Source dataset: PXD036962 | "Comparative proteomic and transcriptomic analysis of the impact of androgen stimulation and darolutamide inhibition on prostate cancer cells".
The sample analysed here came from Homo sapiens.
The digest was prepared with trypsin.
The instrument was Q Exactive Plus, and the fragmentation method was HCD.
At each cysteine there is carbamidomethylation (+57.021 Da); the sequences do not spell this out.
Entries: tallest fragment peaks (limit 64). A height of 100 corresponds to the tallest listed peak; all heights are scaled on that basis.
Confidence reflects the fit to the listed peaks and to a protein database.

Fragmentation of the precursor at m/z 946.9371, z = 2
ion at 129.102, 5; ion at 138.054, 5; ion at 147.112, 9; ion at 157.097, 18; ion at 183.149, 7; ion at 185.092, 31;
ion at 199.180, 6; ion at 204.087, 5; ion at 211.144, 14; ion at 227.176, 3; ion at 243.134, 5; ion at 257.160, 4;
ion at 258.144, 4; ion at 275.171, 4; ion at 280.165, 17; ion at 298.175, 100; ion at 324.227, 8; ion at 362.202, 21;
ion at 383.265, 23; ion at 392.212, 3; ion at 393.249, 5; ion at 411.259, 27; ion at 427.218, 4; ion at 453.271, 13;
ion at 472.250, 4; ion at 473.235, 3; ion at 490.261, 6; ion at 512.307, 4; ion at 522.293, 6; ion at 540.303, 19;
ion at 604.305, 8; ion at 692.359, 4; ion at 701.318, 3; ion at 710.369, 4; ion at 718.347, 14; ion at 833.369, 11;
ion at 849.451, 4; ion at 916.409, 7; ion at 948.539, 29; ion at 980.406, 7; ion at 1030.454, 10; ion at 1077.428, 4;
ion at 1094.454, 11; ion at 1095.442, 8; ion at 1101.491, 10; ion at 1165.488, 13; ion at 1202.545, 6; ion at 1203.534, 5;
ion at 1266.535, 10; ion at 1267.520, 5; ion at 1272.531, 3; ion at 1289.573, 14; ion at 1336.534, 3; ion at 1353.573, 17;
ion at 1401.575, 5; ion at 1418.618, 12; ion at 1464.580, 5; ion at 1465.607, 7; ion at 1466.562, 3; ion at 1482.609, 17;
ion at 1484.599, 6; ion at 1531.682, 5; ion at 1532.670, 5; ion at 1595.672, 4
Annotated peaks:
y1 147.112
y2 275.171
y3 362.202
y4 490.261
y5 604.305
y6 718.347
y7 833.369
y8 980.406
y9 1094.454
y10 1165.488
y11 1266.535
y12 1353.573
y13 1482.609
b2 185.092
b3 298.175
b4 411.259
b5 540.303
b12 1289.573
y1-H2O 129.102
y2-H2O 257.160
y2-NH3 258.144
y4-H2O 472.250
y4-NH3 473.235
y6-NH3 701.318
y8-CH4SO 916.409
y9-CH4SO 1030.454
y9-NH3 1077.428
y10-CH4SO 1101.491
y11-CH4SO 1202.545
y12-NH3 1336.534
y13-CH4SO 1418.618
b3-H2O 280.165
b4-H2O 393.249
b5-H2O 522.293
b7-H2O 710.369
b12-NH3 1272.531
a2 157.097
a4 383.265
a5 512.307
PL-CO internal 183.149
LI-CO internal 199.180
PL internal 211.144
LI internal 227.176
IE internal 243.134
PLI internal 324.227
PLIE internal 453.271
Best hit: SPLIESTANM(ox)DNNQSQK
Confidence: confident
Theoretical neutral mass: 1891.8582 Da; Mass error: +0.8 ppm; Intensity explained: 83%; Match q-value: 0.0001; From protein: Protein phosphatase 1 regulatory subunit 12A (PPP1R12A, O14974); Position in protein: 299-315; Taxon: Homo sapiens; Measured neutral mass: 1891.860 Da